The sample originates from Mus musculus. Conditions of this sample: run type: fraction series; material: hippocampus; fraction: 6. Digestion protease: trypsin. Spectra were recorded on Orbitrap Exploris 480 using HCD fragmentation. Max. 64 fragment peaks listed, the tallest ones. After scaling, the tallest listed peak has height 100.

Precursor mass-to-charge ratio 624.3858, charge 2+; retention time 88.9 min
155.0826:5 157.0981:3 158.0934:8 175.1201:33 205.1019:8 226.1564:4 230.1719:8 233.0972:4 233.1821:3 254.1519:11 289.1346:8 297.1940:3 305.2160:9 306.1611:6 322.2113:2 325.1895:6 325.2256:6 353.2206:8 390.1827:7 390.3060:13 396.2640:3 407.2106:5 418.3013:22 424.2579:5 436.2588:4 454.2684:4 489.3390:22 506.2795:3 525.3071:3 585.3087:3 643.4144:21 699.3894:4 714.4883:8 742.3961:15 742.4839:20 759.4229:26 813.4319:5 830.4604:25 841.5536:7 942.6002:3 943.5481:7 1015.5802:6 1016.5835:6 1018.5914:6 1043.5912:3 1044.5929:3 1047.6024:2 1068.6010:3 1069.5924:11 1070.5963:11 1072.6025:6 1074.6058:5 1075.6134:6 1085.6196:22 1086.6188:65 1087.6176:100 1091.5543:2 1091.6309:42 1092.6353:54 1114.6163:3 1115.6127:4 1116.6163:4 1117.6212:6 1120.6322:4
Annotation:
175.12: y1 +R
306.16: y2 +M
407.21: y3 +T
506.28: y4 +V
759.42: y7 +PGV
830.46: y8 +A
418.30: b1 +[TMTpro]-I
489.34: b2 +A
643.41: b4 +PG
742.48: b5 +V
841.55: b6 +V
942.60: b7 +T
158.09: y1-NH3
289.13: y2-NH3
390.18: y3-NH3
742.40: y7-NH3
813.43: y8-NH3
390.31: a1
714.49: a5
254.15: int PGV
325.19: int APGV
353.22: int PGVV
454.27: int PGVVT
585.31: int PGVVTM
305.22: tag ion
Potential peptides:
* [TMTpro]-IAPGVVTMR: 90%
Modified residues: a TMTpro tag on the N-terminus | Calculated monoisotopic mass: 1246.7392 Da | Error: +14.3 ppm | Bond coverage: 7 of 8 | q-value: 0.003 | Organism: Mus musculus | Stretches of unproven order: P3-G4